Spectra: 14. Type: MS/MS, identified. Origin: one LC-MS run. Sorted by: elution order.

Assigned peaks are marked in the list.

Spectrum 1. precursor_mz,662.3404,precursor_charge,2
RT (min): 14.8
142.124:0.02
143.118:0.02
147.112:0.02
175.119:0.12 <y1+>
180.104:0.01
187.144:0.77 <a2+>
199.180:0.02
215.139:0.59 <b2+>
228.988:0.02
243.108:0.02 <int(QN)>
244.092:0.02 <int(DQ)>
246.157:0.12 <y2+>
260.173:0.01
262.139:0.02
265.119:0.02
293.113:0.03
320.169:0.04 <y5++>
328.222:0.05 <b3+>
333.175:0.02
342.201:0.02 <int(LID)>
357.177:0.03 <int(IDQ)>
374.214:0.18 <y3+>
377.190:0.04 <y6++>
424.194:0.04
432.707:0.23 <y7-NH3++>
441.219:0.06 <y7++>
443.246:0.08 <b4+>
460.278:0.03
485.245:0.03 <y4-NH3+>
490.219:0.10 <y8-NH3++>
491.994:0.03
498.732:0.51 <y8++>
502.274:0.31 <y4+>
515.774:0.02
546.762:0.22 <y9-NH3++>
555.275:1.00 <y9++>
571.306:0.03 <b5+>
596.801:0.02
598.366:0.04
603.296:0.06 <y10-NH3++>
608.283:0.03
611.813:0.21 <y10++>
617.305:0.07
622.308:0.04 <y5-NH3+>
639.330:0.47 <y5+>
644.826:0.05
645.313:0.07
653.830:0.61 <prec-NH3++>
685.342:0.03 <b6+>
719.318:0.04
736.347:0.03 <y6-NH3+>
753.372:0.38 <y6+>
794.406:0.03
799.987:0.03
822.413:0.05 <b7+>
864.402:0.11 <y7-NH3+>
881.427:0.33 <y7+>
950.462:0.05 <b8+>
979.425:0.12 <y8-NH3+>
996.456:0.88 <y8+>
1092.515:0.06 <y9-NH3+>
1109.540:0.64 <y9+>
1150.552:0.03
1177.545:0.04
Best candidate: TLIDQNHQQAR
Estimated confidence: 99%

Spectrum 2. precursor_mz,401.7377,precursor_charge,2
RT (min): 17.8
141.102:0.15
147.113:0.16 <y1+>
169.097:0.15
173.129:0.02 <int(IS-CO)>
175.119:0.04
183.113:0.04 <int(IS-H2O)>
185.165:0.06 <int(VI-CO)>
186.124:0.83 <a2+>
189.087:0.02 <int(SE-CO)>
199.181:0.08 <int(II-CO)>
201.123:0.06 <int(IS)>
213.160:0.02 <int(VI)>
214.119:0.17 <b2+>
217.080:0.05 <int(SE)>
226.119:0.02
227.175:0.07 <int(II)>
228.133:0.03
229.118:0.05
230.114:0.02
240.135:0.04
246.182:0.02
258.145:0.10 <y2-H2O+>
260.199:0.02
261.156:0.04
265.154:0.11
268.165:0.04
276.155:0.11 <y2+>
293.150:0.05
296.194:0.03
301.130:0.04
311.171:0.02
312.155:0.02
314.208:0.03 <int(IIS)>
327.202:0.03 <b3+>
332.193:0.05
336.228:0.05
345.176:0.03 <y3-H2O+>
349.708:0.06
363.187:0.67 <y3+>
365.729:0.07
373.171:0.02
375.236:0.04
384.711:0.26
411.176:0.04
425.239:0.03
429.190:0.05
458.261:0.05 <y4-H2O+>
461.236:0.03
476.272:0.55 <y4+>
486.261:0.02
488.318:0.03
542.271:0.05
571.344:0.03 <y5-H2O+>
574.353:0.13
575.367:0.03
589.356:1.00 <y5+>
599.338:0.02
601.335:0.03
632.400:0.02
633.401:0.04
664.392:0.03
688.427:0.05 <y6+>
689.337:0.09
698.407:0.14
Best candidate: NVIISEK
Estimated confidence: 99%

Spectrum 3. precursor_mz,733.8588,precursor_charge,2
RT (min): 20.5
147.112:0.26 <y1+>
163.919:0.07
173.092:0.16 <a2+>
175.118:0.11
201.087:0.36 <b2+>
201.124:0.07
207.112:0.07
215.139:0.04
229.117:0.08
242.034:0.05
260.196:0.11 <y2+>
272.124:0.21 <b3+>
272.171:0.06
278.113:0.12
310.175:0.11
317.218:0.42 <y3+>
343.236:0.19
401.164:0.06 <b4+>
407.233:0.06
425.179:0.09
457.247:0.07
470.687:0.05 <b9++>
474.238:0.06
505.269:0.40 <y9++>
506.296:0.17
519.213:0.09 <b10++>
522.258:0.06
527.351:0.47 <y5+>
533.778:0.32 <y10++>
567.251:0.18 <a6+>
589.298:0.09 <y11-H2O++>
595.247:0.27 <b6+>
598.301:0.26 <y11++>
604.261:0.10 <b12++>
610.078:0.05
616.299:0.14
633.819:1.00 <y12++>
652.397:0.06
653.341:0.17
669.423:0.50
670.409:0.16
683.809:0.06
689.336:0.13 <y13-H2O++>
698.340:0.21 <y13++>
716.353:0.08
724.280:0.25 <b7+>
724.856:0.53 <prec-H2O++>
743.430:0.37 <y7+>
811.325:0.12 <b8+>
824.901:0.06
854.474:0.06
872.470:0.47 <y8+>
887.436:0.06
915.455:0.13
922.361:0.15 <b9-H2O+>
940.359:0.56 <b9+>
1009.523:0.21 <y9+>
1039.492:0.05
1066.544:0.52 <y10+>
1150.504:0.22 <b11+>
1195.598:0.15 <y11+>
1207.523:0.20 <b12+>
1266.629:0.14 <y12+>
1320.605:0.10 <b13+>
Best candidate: AEAEGHESEPIGLK
Estimated confidence: 99%

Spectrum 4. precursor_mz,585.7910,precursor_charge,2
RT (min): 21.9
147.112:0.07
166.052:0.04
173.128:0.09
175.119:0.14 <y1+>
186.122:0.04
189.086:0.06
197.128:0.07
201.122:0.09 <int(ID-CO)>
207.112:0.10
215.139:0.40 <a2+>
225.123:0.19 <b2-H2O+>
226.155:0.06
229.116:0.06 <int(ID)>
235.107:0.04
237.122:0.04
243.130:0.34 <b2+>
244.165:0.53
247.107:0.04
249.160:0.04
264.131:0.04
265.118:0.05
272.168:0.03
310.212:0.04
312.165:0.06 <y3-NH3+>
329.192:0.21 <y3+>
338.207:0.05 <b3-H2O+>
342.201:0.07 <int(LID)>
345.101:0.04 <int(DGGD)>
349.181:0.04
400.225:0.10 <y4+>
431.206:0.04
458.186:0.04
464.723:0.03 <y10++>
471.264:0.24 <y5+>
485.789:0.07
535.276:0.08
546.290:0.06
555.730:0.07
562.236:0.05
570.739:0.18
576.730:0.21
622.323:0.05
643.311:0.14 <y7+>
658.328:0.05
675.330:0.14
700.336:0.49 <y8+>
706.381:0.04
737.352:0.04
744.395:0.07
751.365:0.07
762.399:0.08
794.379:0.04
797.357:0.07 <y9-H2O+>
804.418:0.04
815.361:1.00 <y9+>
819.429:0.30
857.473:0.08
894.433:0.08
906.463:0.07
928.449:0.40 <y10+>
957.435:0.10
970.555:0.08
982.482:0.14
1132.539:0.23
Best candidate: ELIDGGDAAPGR
Estimated confidence: 99%

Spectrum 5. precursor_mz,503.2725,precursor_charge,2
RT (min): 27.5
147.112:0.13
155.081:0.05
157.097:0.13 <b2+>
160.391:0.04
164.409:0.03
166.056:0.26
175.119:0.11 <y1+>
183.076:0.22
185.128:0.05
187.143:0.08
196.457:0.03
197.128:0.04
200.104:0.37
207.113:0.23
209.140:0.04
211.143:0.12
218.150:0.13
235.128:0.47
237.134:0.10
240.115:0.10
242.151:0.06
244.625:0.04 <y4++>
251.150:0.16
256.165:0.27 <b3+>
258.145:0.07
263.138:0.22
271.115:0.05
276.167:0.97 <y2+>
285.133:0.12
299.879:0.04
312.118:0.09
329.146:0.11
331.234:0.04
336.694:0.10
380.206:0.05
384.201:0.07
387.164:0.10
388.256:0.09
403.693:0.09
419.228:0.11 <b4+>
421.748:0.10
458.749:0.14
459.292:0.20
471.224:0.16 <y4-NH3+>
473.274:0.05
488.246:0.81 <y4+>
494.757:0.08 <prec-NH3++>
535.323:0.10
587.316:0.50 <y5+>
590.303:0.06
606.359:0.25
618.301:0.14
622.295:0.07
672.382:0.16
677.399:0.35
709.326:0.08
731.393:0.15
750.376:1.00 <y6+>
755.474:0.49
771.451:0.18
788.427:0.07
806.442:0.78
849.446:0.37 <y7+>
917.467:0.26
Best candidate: GVVYVPDTR
Estimated confidence: 99%

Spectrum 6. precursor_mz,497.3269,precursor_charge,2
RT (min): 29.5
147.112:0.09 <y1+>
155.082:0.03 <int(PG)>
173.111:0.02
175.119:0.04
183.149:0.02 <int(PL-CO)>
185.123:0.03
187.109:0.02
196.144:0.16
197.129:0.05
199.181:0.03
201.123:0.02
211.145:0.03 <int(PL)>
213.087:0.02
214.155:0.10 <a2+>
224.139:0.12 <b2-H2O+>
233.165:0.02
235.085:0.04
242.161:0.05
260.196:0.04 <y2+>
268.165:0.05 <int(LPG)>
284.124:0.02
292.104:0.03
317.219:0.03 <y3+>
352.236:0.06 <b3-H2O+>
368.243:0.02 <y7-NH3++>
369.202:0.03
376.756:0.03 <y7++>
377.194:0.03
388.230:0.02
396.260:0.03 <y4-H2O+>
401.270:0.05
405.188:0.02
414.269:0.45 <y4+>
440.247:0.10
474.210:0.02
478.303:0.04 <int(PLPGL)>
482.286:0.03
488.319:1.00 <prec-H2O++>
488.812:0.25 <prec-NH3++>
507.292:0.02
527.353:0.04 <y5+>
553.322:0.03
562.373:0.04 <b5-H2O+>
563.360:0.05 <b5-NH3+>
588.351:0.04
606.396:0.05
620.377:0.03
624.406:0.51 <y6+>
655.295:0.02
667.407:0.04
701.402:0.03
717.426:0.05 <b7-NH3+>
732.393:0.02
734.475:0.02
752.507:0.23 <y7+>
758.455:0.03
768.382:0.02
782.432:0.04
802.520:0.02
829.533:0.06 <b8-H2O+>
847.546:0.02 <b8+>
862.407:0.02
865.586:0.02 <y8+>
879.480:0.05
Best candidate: QLKPLPGLK
Estimated confidence: 99%

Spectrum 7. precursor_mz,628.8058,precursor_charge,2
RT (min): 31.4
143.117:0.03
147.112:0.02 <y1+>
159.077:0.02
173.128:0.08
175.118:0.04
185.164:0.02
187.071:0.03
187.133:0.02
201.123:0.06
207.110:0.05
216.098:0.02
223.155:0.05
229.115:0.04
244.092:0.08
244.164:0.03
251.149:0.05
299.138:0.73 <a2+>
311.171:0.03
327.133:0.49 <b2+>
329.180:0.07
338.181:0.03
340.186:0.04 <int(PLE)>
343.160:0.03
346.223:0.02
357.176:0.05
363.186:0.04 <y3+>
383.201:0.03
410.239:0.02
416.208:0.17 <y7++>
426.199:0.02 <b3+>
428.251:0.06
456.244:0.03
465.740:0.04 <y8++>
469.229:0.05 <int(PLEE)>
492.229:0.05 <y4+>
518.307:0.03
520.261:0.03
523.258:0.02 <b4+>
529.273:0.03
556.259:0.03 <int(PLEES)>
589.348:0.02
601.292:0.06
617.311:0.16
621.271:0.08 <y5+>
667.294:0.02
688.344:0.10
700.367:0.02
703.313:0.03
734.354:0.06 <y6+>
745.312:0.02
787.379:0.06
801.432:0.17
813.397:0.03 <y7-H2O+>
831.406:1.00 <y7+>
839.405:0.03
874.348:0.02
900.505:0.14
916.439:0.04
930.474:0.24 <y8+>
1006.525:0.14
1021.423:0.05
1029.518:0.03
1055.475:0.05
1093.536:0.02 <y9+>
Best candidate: YYVPLEESEK
Estimated confidence: 99%

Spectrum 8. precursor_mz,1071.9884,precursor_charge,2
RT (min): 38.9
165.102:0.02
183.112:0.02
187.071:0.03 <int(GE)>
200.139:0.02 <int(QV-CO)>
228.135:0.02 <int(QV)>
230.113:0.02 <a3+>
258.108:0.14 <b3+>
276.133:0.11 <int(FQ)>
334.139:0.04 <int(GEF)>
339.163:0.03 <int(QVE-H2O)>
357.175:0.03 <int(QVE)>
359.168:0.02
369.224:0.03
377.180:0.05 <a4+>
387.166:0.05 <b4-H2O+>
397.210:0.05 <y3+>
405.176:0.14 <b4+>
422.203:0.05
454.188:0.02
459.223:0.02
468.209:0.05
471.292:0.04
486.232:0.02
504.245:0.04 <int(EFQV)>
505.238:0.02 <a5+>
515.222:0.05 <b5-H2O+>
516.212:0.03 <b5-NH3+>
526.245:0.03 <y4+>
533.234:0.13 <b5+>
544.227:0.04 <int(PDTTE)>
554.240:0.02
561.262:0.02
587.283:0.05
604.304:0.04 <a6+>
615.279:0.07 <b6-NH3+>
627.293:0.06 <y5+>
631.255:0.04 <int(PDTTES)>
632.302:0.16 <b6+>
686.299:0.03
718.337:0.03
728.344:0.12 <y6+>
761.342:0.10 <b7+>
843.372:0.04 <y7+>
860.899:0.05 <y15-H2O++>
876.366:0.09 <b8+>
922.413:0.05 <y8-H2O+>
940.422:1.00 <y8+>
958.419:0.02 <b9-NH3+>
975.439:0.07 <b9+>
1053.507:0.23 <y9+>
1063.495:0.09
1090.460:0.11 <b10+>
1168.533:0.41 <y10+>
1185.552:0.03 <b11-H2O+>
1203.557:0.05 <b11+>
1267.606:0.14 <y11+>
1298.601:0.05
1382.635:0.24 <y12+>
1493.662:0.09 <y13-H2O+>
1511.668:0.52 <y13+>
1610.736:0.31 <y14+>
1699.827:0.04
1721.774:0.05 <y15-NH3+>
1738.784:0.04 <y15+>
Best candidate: AGEFQVEDVDIPDTTESYK
Estimated confidence: 99%

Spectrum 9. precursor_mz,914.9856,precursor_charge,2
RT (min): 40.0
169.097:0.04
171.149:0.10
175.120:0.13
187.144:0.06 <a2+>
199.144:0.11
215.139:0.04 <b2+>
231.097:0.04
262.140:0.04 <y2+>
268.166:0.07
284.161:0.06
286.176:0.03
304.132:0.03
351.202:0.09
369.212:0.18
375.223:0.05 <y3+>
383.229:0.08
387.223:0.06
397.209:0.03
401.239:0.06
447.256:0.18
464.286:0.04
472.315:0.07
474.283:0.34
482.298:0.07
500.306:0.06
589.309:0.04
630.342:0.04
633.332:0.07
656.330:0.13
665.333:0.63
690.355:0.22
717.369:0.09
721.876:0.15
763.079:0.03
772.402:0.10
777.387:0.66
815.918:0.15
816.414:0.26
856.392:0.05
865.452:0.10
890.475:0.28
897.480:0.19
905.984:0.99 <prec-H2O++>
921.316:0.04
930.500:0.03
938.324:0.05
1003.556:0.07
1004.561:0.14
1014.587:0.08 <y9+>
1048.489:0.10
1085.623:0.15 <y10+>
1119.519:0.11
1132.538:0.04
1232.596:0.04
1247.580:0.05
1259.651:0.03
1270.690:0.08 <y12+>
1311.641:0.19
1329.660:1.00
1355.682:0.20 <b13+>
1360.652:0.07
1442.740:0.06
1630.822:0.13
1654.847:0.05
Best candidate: TLTENGQAVDLNVVLDK
Estimated confidence: 90%

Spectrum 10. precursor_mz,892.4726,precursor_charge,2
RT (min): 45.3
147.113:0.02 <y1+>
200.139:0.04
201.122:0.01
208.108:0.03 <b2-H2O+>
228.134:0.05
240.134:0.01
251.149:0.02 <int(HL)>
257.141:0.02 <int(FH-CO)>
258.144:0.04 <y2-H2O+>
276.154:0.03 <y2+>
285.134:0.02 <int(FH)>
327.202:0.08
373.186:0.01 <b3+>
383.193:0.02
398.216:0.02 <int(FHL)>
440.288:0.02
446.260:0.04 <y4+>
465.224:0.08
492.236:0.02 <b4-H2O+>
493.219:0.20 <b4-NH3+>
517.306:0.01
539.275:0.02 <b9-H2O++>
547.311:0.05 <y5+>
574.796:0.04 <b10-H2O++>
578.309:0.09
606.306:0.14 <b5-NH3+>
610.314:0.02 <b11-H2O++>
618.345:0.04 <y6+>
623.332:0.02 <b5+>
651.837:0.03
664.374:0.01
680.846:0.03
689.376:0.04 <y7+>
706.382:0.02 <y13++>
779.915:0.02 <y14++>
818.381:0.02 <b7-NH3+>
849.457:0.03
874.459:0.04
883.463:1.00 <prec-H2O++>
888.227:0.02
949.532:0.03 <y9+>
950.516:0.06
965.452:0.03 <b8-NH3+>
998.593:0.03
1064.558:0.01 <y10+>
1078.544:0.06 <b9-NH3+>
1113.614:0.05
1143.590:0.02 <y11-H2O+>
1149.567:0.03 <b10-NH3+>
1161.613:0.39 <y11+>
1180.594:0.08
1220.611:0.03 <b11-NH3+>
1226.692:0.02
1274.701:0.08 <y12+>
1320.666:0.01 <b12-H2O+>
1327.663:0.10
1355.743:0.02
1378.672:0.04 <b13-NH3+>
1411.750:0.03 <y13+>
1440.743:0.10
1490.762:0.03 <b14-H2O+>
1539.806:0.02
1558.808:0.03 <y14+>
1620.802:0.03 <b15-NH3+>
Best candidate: QPFHLPDFIAATGIEK
Estimated confidence: 99%

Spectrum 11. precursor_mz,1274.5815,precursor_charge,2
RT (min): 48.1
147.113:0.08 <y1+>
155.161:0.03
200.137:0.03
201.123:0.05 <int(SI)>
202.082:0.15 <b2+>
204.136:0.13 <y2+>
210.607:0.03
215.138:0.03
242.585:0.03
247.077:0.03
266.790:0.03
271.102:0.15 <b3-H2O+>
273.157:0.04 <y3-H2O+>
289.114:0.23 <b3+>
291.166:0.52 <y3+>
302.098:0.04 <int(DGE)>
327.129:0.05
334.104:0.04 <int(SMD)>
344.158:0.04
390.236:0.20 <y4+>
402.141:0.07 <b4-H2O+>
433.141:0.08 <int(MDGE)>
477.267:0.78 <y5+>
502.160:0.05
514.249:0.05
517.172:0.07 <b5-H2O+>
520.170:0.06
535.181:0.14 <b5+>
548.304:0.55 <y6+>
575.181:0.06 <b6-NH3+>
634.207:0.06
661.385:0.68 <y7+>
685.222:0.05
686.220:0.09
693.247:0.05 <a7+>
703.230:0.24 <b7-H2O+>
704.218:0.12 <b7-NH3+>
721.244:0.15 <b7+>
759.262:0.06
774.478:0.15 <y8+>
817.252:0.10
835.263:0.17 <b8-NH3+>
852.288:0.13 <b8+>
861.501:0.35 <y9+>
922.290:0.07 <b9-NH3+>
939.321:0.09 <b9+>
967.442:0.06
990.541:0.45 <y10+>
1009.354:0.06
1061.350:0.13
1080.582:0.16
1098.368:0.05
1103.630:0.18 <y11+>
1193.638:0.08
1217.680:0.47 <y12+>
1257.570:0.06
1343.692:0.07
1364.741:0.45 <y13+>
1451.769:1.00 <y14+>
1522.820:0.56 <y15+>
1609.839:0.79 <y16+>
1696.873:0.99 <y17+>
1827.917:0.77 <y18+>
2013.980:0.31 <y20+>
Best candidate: SNSMDGEMSSASFNIESILASVSGK
Estimated confidence: 99%

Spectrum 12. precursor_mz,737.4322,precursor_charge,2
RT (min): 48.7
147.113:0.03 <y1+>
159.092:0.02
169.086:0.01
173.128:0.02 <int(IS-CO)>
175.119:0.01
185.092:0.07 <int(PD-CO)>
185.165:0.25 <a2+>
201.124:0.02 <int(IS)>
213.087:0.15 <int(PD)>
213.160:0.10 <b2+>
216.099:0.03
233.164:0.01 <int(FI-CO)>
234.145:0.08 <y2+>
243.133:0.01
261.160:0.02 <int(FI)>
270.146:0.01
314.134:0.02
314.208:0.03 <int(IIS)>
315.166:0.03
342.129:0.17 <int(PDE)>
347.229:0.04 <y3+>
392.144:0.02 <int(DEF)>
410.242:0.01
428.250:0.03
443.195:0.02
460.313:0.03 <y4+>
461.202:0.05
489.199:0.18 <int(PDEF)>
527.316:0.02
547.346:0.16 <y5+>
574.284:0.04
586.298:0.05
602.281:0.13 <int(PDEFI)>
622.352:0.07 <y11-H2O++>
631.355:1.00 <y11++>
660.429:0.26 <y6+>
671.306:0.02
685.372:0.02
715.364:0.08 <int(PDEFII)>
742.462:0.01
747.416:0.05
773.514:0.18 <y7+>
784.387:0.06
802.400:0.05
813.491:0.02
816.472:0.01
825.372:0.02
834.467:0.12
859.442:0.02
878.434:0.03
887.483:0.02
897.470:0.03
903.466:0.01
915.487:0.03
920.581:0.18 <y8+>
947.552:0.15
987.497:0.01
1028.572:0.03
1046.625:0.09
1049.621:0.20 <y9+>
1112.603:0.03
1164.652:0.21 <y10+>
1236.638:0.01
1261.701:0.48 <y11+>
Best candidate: LVPDEFIISLLSK
Estimated confidence: 99%

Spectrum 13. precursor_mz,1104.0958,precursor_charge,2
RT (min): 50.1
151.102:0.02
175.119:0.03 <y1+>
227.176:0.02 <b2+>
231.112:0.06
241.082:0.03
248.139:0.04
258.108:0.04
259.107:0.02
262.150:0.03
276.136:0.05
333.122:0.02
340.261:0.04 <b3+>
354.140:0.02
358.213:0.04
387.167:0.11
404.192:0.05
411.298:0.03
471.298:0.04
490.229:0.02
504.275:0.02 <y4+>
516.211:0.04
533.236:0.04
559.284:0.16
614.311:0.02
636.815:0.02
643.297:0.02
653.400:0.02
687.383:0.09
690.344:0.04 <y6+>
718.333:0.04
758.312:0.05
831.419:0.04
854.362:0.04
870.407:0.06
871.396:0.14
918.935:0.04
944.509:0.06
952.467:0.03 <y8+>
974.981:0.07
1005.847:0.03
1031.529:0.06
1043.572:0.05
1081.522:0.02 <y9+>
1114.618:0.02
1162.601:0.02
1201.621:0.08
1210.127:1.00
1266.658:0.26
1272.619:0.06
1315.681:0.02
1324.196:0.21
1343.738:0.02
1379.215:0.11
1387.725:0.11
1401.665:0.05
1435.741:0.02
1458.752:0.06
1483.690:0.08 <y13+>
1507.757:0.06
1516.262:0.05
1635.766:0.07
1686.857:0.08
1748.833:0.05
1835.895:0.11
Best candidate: LILLASLSDSLEYVADSIER
Estimated confidence: 90%
Likely also present: NSMSVDLDDLAVLILDEADR (2+, m/z 1102.54): 333.12 = b3+ | 490.23 = y4+ | 718.33 = y6+ | 831.42 = y7+ | 944.51 = y8+ | 1043.57 = y9+ | 1114.62 = y10+

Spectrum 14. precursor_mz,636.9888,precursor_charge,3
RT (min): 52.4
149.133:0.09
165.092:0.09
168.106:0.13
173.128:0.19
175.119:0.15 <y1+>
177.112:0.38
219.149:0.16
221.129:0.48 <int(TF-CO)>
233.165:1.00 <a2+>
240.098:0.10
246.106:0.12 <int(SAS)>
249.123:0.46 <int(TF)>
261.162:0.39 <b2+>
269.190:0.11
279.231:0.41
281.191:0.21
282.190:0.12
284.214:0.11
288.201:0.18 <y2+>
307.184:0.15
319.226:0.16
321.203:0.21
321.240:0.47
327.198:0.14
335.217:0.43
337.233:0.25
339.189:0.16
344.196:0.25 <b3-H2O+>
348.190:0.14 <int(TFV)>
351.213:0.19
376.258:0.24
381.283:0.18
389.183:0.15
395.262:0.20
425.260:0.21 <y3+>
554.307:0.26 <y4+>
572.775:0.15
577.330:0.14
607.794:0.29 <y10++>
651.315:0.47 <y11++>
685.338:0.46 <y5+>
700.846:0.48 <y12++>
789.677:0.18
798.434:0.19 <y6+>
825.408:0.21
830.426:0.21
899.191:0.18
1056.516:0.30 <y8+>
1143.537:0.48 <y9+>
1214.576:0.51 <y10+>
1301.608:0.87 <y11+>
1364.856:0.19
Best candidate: FLTFVSASEELMEHLR
Estimated confidence: 99%

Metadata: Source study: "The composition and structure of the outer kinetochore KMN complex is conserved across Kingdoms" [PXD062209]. In terms of species, the sample is from Arabidopsis thaliana. Arabidopsis cell cultures expressing GSrhino-tagged baits; GSrhino affinity pull-down, on-bead tryptic digestion; LC-MS/MS on Q Exactive; NSAF-based filtering against a control AP-MS dataset. The sample: material: cell suspension culture; extract: GSrhino affinity purification, on-bead digest. Digestion protease: trypsin. Measurements were performed with Q Exactive as the instrument.